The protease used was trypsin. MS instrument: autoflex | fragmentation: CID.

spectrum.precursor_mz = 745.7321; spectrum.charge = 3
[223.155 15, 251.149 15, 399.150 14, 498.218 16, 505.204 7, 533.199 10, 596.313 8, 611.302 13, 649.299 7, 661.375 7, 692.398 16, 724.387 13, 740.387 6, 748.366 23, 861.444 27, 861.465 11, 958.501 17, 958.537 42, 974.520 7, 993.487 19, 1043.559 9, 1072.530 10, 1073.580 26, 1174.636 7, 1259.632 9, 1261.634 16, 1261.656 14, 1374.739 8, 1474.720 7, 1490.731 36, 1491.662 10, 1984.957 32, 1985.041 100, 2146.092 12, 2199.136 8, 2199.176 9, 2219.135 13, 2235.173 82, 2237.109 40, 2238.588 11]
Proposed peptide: HIPDADVIISTPFHPAYITK - strong, 90%
Error: +0.4 ppm
Share of listed intensity explained: 56%
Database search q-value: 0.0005
Observed mass: 2234.174 Da
Order not shown by the fragments: H1-I2, P3-D6, P12-H14, P15-K20
What each peak is: 223.155 (a2) | 251.149 (b2) | 399.150 (int PDAD) | 498.218 (int PDADV) | 611.302 (int PDADVI) | 649.299 (b6) | 692.398 (y6) | 748.366 (b7) | 861.444 (b8) | 958.501 (y8-H2O) | 974.520 (b9) | 1043.559 (b10-H2O) | 1073.580 (y9) | 1174.636 (y10) | 1261.656 (y11) | 1374.739 (y12) | 1985.041 (y18) | 2235.173 (prec)